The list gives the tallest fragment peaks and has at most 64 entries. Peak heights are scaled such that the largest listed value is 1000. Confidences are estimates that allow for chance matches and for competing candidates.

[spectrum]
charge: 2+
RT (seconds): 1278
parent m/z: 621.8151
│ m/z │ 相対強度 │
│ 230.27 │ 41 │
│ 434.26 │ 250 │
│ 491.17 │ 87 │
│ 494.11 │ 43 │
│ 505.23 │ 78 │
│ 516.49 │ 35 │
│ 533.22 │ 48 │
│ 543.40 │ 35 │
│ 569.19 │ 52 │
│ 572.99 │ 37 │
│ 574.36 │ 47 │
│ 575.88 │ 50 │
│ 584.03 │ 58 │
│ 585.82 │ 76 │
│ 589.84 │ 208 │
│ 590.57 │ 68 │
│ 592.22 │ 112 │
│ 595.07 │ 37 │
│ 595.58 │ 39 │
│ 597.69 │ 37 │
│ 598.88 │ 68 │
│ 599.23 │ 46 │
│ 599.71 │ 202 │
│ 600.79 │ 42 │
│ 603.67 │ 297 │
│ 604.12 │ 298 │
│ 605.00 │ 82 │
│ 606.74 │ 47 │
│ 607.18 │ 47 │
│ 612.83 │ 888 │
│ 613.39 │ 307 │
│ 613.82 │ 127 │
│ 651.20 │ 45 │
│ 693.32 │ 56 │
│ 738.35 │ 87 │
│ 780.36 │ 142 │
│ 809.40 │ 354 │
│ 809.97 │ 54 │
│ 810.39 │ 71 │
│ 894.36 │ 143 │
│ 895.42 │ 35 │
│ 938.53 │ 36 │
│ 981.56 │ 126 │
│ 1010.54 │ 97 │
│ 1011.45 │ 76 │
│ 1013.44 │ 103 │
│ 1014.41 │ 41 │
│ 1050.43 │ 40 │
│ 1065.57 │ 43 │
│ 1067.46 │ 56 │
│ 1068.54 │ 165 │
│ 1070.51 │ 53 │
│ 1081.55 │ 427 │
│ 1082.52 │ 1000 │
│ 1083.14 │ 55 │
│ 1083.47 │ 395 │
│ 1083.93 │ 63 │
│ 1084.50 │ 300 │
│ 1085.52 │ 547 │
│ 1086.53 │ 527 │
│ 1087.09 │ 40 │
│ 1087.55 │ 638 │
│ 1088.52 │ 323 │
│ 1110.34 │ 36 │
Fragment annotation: 738.35 [y7], 809.40 [y8 +A], 434.26 [b1 +(+304.21)-E], 505.23 [b2 +A], 592.22 [b3 +S], 693.32 [b4 +T], 780.36 [b5 +S], 894.36 [b6 +N], 981.56 [b7 +S], 1068.54 [b8 +S], 533.22 [y5-17], 574.36 [b3-18], 1050.43 [b8-18], 612.83 [parent-18(2+)], 895.42 [b6 isotope]
Peptide matches:
- (+304.21)-EASTSNSSR: 0.99
Modifications: a TMTpro tag on the N-terminus; Bonds covered: 8 of 8; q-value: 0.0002; Measured neutral mass: 1241.616 Da; Order not fixed by the main ion series: none

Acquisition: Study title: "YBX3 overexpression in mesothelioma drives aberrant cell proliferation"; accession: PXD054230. Source species: Homo sapiens. Proteins were subjected to digestion with trypsin. These are CID spectra acquired on Orbitrap Fusion Lumos. The fragment scans are low resolution (about ±0.5 m/z).